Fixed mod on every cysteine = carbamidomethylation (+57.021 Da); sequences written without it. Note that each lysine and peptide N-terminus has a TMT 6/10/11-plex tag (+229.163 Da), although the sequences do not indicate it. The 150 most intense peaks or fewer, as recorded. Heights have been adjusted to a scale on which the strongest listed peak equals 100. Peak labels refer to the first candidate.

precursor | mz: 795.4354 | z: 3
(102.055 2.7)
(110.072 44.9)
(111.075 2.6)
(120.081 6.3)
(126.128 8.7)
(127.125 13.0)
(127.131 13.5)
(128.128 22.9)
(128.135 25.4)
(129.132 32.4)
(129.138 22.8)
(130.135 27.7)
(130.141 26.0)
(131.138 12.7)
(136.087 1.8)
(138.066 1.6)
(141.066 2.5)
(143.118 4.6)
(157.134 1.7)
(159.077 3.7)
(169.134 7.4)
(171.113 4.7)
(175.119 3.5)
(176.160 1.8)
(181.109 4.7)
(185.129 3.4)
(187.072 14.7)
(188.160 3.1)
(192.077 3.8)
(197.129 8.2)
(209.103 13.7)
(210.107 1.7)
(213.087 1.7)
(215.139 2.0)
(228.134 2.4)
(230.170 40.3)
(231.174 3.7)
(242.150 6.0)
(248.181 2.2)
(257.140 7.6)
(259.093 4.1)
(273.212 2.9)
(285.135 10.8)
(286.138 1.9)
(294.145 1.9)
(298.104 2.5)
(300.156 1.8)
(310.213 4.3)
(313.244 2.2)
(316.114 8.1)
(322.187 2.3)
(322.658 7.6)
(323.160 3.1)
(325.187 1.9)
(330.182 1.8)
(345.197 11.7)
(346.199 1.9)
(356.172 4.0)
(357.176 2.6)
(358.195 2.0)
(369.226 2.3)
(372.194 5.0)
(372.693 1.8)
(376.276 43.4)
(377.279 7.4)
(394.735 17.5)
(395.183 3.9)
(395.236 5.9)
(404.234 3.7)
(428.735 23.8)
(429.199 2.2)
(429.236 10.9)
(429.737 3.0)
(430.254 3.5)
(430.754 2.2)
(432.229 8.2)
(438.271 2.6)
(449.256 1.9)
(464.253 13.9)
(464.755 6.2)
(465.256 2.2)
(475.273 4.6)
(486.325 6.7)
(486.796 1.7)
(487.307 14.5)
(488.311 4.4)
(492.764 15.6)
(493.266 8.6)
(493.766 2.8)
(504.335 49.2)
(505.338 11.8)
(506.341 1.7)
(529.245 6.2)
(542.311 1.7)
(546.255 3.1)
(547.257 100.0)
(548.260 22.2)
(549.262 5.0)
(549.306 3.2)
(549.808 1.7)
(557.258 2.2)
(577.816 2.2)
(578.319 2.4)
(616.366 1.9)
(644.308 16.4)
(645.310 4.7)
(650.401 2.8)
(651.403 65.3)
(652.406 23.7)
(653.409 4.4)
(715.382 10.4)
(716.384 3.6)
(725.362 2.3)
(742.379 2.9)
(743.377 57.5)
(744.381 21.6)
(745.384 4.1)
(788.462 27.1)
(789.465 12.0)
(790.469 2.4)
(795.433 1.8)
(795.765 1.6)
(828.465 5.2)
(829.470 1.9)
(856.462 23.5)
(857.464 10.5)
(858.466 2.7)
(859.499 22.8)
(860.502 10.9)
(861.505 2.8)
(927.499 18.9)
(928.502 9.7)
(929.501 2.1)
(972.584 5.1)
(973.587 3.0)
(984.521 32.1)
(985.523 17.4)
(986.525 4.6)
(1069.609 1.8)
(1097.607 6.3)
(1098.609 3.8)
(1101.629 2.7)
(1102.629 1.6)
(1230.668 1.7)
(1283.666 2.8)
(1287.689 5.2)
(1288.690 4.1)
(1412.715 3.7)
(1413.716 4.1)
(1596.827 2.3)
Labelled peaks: 376.276 -> y1 +K | 504.335 -> y2 +Q | 651.403 -> y3 +F | 788.462 -> y4 +H | 394.735 -> y4(2+) | 859.499 -> y5 +A | 430.254 -> y5(2+) | 972.584 -> y6 +I | 486.796 -> y6(2+) | 1101.629 -> y7 +E | 1230.668 -> y8 +E | 1287.689 -> y9 +G | 345.197 -> b1 +D | 432.229 -> b2 +S | 547.257 -> b3 +D | 644.308 -> b4 +P | 743.377 -> b5 +V | 856.462 -> b6 +L | 927.499 -> b7 +A | 984.521 -> b8 +G | 1097.607 -> b9 +I | 1283.666 -> b11 +GE | 1412.715 -> b12 +E | 1596.827 -> b14 +IA | 486.325 -> y2-H2O | 487.307 -> y2-NH3 | 542.311 -> y7-H2O(2+) | 529.245 -> b3-H2O | 725.362 -> b5-H2O | 404.234 -> a2 | 715.382 -> a5 | 828.465 -> a6 | 1069.609 -> a9 | 795.433 -> precursor(3+) | 143.118 -> int(GI-CO) | 157.134 -> int(LA-CO) | 159.077 -> int(GE-CO) | 169.134 -> int(PV-CO) | 171.113 -> int(GI) | 181.109 -> int(AH-CO) | 185.129 -> int(LA) | 187.072 -> int(GE) | 197.129 -> int(PV) | 209.103 -> int(AH) | 213.087 -> int(DP) | 228.134 -> int(GIG) | 242.150 -> int(LAG) | 257.140 -> int(HF-CO) | 259.093 -> int(EE) | 285.135 -> int(HF) | 298.104 -> int(GEE-H2O) | 300.156 -> int(IGE) | 310.213 -> int(PVL) | 316.114 -> int(GEE) | 322.187 -> int(IAH) | 356.172 -> int(AHF) | 357.176 -> int(GIGE) | 429.199 -> int(IGEE) | 438.271 -> int(PVLAG) | 102.055 -> immonium E | 110.072 -> immonium H | 120.081 -> immonium F | 230.170 -> whole tag | 126.128 -> reporter ion | 127.125 -> reporter ion | 127.131 -> reporter ion | 128.128 -> reporter ion | 128.135 -> reporter ion | 129.132 -> reporter ion | 129.138 -> reporter ion | 130.135 -> reporter ion | 130.141 -> reporter ion | 131.138 -> reporter ion | 111.075 -> immonium H isotope | 210.107 -> int(AH) isotope | 231.174 -> whole tag isotope | 286.138 -> int(HF) isotope | 346.199 -> b1 isotope | 377.279 -> y1 isotope | 395.236 -> y4(2+) isotope | 430.754 -> y5(2+) isotope | 488.311 -> y2-NH3 isotope | 505.338 -> y2 isotope | 506.341 -> y2 2nd isotope | 548.260 -> b3 isotope | 549.262 -> b3 2nd isotope | 645.310 -> b4 isotope | 652.406 -> y3 isotope | 653.409 -> y3 2nd isotope | 716.384 -> a5 isotope | 744.381 -> b5 isotope | 745.384 -> b5 2nd isotope | 789.465 -> y4 isotope | 790.469 -> y4 2nd isotope | 795.765 -> precursor(3+) isotope | 829.470 -> a6 isotope | 857.464 -> b6 isotope | 858.466 -> b6 2nd isotope | 860.502 -> y5 isotope | 861.505 -> y5 2nd isotope | 928.502 -> b7 isotope | 929.501 -> b7 2nd isotope | 973.587 -> y6 isotope | 985.523 -> b8 isotope | 986.525 -> b8 2nd isotope | 1098.609 -> b9 isotope | 1102.629 -> y7 isotope | 1288.690 -> y9 isotope | 1413.716 -> b12 isotope
Assignment: DSDPVLAGIGEEIAHFQK
Confidence: high, 99%
Molecular formula: C101[13C]8H172N24[15N]2O33 | Share of listed intensity explained: 88% | Backbone bonds with an ion: 17 of 17 | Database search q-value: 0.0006 | Source protein: Nuclear pore complex protein Nup214 (Nup214, Q80U93) | Residues: 692-709 | Measured neutral mass: 2383.284 Da | Order not shown by the fragments: none

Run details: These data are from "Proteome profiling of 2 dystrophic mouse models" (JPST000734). organism=Mus musculus. Experimental condition: strain: C57BL/6 background; material: tibialis anterior muscle; health: mixed: healthy and Duchenne muscular dystrophy models; time: 16 weeks of age; multiplexed genotypes: wild type, mdx, mdx52 (3 mice each); fraction: IEF fraction 31. The proteins had been digested by trypsin. Acquisition details: instrument Q Exactive, fragmentation HCD.